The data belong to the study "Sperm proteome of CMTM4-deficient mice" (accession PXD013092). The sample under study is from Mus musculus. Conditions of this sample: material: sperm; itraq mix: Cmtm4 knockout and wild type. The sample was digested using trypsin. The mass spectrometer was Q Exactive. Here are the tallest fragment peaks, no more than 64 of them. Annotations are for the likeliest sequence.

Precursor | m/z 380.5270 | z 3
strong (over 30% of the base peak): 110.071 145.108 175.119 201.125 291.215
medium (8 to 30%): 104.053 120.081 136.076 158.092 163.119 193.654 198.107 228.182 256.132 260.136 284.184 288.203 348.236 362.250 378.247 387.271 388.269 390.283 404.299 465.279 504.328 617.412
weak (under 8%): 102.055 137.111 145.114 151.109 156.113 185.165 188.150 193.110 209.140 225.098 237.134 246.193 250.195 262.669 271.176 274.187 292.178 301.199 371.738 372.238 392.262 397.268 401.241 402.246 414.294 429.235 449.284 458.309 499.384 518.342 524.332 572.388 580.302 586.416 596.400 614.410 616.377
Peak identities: y1 +K[+144.1021] (291.215), y2 +S (378.247), y3 +S (465.279), y4 +D (580.302), b1 +[+144.1021]-F (292.178), b2 +H (429.235), y1-NH3 (274.187), a2 (401.241), M immonium (104.053), H immonium (110.071), F immonium (120.081), intact tag (145.108)
First choice: [+144.1021]-FHMDSSK[+144.1021] (highly likely)
Mods: an iTRAQ 4-plex tag on the N-terminus and an iTRAQ 4-plex tag on K7
Explained intensity: 40%
Bonds covered: 6 of 6
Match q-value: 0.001
Protein match: Disintegrin and metalloproteinase domain-containing protein 5 (Adam5, Q3TTE0)
Protein positions: 620-626
Species: Mus musculus
Order not fixed by the main ion series: none